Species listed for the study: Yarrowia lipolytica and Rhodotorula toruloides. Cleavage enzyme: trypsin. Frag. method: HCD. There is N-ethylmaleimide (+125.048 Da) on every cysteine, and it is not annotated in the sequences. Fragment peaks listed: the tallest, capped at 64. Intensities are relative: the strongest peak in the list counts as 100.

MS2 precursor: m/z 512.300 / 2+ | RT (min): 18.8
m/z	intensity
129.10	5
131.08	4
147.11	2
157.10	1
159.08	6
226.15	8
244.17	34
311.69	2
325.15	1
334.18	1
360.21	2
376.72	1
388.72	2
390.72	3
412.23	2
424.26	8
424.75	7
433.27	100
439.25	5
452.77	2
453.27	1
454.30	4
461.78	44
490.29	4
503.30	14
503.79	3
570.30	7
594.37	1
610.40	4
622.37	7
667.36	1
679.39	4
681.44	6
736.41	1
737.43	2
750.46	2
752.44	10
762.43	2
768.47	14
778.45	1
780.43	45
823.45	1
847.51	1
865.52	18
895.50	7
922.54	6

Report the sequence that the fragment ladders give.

From precursor m/z 512.300 and charge 2+, the neutral mass comes to 1022.585 Da.

For the y series, read from the C-terminus and start from water plus a proton (19.018):
y1 147.11: +128.09 = K
y2 244.17: +97.06 = P
y4 454.30: +210.13 = a mass that would fit L/I + P
y5 610.40: +156.10 = R
y6 681.44: +71.04 = A
y7 768.47: +87.03 = S
y8 865.52: +97.05 = P
y9 922.54: +57.02 = G
Intact peptide (MH+) less the final y ion: 101.05 = T

b-ion ladder, read starting at the N-terminus, from a single proton (1.007):
b2 159.08: +158.07 = a mass that would fit A + S, or G + T
b? 570.30: +411.22 = residues not identified by this step
b? 667.36: +97.06 = P
b? 780.43: +113.07 = L/I
MH+ less water exceeds the last b ion by 225.15, corresponding to a mass that would fit K + P

So the match is TGPSARPLPK, and its mass works out to 1022.587 Da. The ladders do not distinguish L from I.

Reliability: high
Peaks accounted for: 147.11 (y1 +K), 244.17 (y2 +P), 454.30 (y4 +PL), 610.40 (y5 +R), 681.44 (y6 +A), 768.47 (y7 +S), 865.52 (y8 +P), 433.27 (y8++), 922.54 (y9 +G), 461.78 (y9++), 159.08 (b2 +TG), 570.30 (b6), 667.36 (b7 +P), 334.18 (b7++), 780.43 (b8 +L), 390.72 (b8++), 439.25 (b9++ +P), 129.10 (y1-H2O), 226.15 (y2-H2O), 750.46 (y7-H2O), 847.51 (y8-H2O), 424.26 (y8-H2O++), 424.75 (y8-NH3++), 452.77 (y9-H2O++), 453.27 (y9-NH3++), 325.15 (b4-H2O), 762.43 (b8-H2O), 131.08 (a2), 752.44 (a8), 503.30 (precursor-H2O++), 503.79 (precursor-NH3++), 622.37 (int(PSARPL))